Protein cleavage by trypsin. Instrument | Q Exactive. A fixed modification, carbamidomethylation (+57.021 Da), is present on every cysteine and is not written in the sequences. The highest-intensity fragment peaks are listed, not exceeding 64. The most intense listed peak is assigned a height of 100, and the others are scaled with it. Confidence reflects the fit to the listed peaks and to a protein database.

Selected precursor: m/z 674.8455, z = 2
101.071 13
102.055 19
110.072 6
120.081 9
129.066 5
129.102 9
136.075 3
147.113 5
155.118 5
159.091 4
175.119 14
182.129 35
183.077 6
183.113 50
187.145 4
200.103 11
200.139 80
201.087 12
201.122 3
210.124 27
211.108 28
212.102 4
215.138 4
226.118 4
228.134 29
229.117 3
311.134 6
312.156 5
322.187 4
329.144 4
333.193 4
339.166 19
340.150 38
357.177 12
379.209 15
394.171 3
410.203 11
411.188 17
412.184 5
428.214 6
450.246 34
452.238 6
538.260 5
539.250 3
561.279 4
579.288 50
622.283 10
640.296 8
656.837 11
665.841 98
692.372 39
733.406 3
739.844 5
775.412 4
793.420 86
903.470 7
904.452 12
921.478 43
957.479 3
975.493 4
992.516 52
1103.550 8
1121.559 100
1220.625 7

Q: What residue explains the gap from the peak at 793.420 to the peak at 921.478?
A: The gap amounts to 128.058; the matching residue is glutamine (Q) at residue mass 128.059.

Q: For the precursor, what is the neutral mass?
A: 1347.676 Da, calculated as (m/z − 1.00728) × 2.

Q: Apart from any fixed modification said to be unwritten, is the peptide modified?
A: No modifications to list.

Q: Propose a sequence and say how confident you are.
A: QVEAQTIEAGFR, 0.99

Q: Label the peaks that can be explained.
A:
mz,ion
101.071,a1
102.055,imm E
120.081,imm F
129.066,int(AG)
175.119,y1
183.077,int(EA-H2O)
187.145,int(TI-CO)
200.103,int(AQ)
200.139,a2
201.087,int(EA)
201.122,int(VE-CO)
210.124,b2-H2O
211.108,b2-NH3
215.138,int(TI)
228.134,b2
229.117,int(VE)
311.134,int(EAQ-H2O)
322.187,y2
329.144,int(EAQ)
339.166,b3-H2O
340.150,b3-NH3
357.177,b3
379.209,y3
410.203,b4-H2O
411.188,b4-NH3
428.214,b4
450.246,y4
452.238,y8-H2O++
538.260,b5-H2O
539.250,b5-NH3
561.279,y10++
579.288,y5
640.296,b6-NH3
665.841,p-H2O++
692.372,y6
775.412,y7-H2O
793.420,y7
903.470,y8-H2O
904.452,y8-NH3
921.478,y8
975.493,y9-NH3
992.516,y9
1103.550,y10-H2O
1121.559,y10
1220.625,y11

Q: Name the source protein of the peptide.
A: TonB-dependent receptor (EHO51_09020, A0A3G8M4G4, Methylocystis rosea), residues 558 to 569; number of other genes with the same peptide: 1.

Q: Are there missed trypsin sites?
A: There are none.

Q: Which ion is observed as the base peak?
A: Ion y10 is the peak at m/z 1121.559: the last 10 residues (EAQTIEAGFR), charge 1+.

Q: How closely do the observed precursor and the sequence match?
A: We calculate m/z 674.8464, so the error is -1.4 ppm.